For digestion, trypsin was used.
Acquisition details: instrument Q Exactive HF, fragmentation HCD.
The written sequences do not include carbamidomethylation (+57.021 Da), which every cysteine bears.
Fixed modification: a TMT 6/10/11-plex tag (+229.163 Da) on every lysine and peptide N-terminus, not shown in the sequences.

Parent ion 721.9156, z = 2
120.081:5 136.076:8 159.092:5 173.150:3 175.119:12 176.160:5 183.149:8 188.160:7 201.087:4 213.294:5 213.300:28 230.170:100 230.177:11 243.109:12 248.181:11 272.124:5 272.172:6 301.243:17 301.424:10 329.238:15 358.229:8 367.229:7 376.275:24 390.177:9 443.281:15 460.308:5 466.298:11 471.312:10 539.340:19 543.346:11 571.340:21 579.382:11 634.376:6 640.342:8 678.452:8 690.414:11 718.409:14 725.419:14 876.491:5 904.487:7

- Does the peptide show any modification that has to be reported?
  No, none to report.

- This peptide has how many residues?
  Residues: 7.

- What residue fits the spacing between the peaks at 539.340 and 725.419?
  Spacing 186.079 -> tryptophan (W), residue mass 186.079.

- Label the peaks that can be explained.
  imm F 120.081 | imm Y 136.076 | imm W 159.092 | whole tag 230.170 | a1 301.243 | b1 329.238 | y1 376.275 | int NQF 390.177 | b2 443.281 | y2 539.340 | a3 543.346 | b3 571.340 | a4 690.414 | b4 718.409 | y3 725.419 | a5 876.491 | b5 904.487

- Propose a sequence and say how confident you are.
  VNQFWYK
How sure: 99%

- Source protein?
  Crooked neck-like protein 1 (Crnkl1, P63154), residues 148 to 154.

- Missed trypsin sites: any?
  The peptide contains none.